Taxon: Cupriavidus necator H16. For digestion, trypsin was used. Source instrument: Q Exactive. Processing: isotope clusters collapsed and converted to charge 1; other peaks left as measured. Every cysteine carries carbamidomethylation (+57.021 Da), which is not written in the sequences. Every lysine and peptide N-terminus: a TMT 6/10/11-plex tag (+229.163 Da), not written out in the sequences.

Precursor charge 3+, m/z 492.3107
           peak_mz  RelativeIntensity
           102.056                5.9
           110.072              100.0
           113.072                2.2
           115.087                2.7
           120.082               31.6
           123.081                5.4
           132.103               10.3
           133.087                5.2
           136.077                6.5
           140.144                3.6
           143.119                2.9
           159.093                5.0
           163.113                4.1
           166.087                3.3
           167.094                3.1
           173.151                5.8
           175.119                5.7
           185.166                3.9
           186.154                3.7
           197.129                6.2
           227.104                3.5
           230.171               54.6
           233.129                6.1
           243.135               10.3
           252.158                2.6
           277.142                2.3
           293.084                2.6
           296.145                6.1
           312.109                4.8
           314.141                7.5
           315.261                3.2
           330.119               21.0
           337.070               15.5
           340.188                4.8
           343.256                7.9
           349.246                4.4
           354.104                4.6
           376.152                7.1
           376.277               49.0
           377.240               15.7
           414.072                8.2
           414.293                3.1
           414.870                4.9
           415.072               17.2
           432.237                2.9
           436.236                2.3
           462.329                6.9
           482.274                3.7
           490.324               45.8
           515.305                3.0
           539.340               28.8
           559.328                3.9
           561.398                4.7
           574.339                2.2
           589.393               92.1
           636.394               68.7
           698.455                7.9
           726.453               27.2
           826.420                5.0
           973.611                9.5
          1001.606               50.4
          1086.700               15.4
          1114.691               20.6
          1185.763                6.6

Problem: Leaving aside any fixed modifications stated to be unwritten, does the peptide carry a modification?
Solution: No modifications to list.

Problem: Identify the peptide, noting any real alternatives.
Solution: FIVHIPYK (99%)

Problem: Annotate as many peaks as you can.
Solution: 110.072 = imm H | 120.082 = imm F | 136.077 = imm Y | 230.171 = whole tag | 349.246 = a1 | 376.277 = y1 | 377.240 = b1 | 462.329 = a2 | 490.324 = b2 | 539.340 = y2 | 561.398 = a3 | 589.393 = b3 | 636.394 = y3 | 698.455 = a4 | 726.453 = b4

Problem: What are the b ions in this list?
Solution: b1, b2, b3 and b4.

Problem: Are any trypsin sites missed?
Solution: Zero missed sites.

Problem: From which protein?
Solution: Probable extra-cytoplasmic solute receptor (H16_B0766, Q0K361), residues 190 to 197 (not unique: other genes encoding it, 1).